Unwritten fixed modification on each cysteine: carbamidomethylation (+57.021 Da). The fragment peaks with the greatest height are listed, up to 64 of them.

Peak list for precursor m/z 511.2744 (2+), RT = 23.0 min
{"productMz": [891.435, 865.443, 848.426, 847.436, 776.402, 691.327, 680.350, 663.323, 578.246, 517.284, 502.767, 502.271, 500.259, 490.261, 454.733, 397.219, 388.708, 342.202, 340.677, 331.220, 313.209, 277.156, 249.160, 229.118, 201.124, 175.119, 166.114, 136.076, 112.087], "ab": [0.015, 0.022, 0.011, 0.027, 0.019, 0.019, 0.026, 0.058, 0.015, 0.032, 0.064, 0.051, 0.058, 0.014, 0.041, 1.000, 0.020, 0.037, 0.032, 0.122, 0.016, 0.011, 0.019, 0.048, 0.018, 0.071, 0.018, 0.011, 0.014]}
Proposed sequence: LDIYGERR
Chance of being right: 99%
Other candidates: none in contention
PTMs: none
Elemental formula: C44H72N14O14
Calculated mass: 1020.5352 Da
Mass error: -1.0 ppm
Intensity explained: 96%
Observed mass: 1020.534 Da
Residues the ladder does not order: G5-E6
Explained peaks: 112.087 is immonium R-NH3, 136.076 is immonium Y, 175.119 is y1, 201.124 is a2, 229.118 is b2, 249.160 is internal IY-CO, 277.156 is internal IY, 313.209 is y2-H2O, 331.220 is y2, 340.677 is y5^2+, 342.202 is b3, 388.708 is y6-NH3^2+, 397.219 is y6^2+, 454.733 is y7^2+, 500.259 is y4-NH3, 502.271 is p-H2O^2+, 502.767 is p-NH3^2+, 517.284 is y4, 663.323 is y5-NH3, 680.350 is y5, 691.327 is b6, 776.402 is y6-NH3, 847.436 is b7, 891.435 is y7-NH3

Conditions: Sample details: run type: standard. Fragmentation = HCD. Material: synthetic peptides.